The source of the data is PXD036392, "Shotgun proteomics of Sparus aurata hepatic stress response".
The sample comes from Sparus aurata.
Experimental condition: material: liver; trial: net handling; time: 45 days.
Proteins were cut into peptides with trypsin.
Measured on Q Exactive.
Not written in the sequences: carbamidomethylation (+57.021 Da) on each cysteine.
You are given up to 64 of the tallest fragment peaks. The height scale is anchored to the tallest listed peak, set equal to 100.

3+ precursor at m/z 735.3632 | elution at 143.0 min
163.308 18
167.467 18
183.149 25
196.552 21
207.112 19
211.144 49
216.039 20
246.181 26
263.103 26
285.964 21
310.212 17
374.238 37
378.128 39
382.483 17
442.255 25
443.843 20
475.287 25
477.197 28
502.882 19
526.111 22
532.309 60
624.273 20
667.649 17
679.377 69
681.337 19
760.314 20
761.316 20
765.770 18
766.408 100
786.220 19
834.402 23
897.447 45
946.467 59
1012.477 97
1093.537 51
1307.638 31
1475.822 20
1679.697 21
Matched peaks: 246.181 = y2 | 374.238 = y4 | 475.287 = y5 | 532.309 = y6 | 679.377 = y7 | 766.408 = y8 | 897.447 = y9 | 1012.477 = y10 | 946.467 = b8 | 1093.537 = b9 | 1307.638 = b11 | 183.149 = internal PI-CO | 211.144 = internal PI | 263.103 = internal FD | 310.212 = internal PIV | 378.128 = internal FDD | 477.197 = internal VFDD
Sequences that fit:
* KMPIVFDDFVDMSFGTGAVK, 99%
Molecular formula: C101H154N22O29S2 | Theoretical neutral mass: 2203.0693 Da | Share of listed intensity explained: 65% | Bond coverage: 10 of 19 | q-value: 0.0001 | Protein's organism: Sparus aurata | Measured neutral mass: 2203.068 Da | Order taken from the database: K1-D8, G17-A18, V19-K20